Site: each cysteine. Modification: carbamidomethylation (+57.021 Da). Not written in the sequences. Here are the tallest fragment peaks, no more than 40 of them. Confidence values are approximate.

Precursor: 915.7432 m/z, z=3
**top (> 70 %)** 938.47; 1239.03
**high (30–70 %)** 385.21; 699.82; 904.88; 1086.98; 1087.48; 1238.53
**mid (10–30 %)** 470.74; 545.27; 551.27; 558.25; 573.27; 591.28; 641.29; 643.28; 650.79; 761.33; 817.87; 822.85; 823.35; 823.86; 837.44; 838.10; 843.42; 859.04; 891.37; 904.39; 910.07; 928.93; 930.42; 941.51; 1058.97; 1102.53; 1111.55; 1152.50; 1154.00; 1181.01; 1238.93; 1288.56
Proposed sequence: GLVDGMGMQSHWVMDYPSISMFEK
Estimated probability: 90%
PTMs: none
Molecular formula: C121H181N29O36S4
Theoretical neutral mass: 2744.2107 Da
Matched intensity: 55%
Backbone bonds with an ion: 11 of 23
Source protein: Beta-xylanase (Cthe_1838, A3DGI0)
Observed mass: 2744.208 Da
Residues the ladder does not order: G1-L2, G7-M8, S10-V13, M14-D15, P17-I19, S20-K24
Ions assigned:
| m/z | ion |
|---|---|
| 385.21 | b4 |
| 545.27 | a6 |
| 551.27 | y9^2 |
| 573.27 | b6 |
| 641.29 | y5 |
| 699.82 | b13^2 |
| 761.33 | b8 |
| 822.85 | b15^2 |
| 823.35 | b15^2+i |
| 859.04 | y22^3 |
| 904.39 | b16^2 |
| 910.07 | p-NH3^3 |
| 928.93 | y15^2 |
| 938.47 | y8 |
| 1086.98 | y18^2 |
| 1087.48 | b20-H2O^2 |
| 1152.50 | y19^2 |
| 1181.01 | y20^2 |
| 1238.53 | y21^2 |

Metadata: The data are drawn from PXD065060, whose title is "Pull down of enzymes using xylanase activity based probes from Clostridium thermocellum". The sample analysed here came from Acetivibrio thermocellus DSM 2360. Recorded for this sample: strain: DSM 2360; material: secretome; medium: MTC medium with cellobiose. The digestion used trypsin. The instrument in this experiment was timsTOF HT.